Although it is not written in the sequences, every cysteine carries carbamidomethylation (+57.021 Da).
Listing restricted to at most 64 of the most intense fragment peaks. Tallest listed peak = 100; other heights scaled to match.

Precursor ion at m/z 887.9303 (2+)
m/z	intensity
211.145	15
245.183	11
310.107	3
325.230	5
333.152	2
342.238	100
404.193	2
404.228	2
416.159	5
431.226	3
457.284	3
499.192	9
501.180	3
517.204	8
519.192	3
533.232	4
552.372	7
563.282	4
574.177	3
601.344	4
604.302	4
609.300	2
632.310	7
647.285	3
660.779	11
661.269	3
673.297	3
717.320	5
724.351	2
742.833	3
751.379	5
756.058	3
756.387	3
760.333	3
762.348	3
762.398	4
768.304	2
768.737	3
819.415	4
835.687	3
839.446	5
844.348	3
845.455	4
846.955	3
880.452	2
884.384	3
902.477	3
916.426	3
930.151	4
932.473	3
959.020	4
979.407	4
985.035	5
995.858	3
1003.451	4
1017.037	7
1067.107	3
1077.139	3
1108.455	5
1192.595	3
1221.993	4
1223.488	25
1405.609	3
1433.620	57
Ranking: {"VGGFAAEEAM[+15.9949]EDPIPIL": "90%"}
Modified residues: oxidation on M10; Matched intensity: 54%; Bonds covered: 6 of 16; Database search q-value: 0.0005
Peak labels:
211.145	15	internal PI
245.183	11	y2
310.107	3	?
325.230	5	?
333.152	2	internal GGFA
342.238	100	y3
404.193	2	?
404.228	2	?
416.159	5	?
431.226	3	?
457.284	3	?
499.192	9	?
501.180	3	?
517.204	8	?
519.192	3	?
533.232	4	?
552.372	7	y5
563.282	4	?
574.177	3	?
601.344	4	?
604.302	4	a7
609.300	2	?
632.310	7	b7
647.285	3	?
660.779	11	?
661.269	3	?
673.297	3	?
717.320	5	?
724.351	2	?
742.833	3	?
751.379	5	?
756.058	3	?
756.387	3	?
760.333	3	?
762.348	3	?
762.398	4	?
768.304	2	?
768.737	3	?
819.415	4	?
835.687	3	?
839.446	5	?
844.348	3	?
845.455	4	?
846.955	3	?
880.452	2	?
884.384	3	?
902.477	3	?
916.426	3	?
930.151	4	?
932.473	3	?
959.020	4	?
979.407	4	b10
985.035	5	?
995.858	3	?
1003.451	4	?
1017.037	7	?
1067.107	3	?
1077.139	3	?
1108.455	5	b11
1192.595	3	?
1221.993	4	?
1223.488	25	b12
1405.609	3	?
1433.620	57	b14

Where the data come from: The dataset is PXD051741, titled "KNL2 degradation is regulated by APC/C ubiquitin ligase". The sample is from Arabidopsis thaliana. Recorded for this sample: extract: IgG bead affinity purification, in-gel tryptic digest. For digestion, trypsin was used. MS instrument: maXis.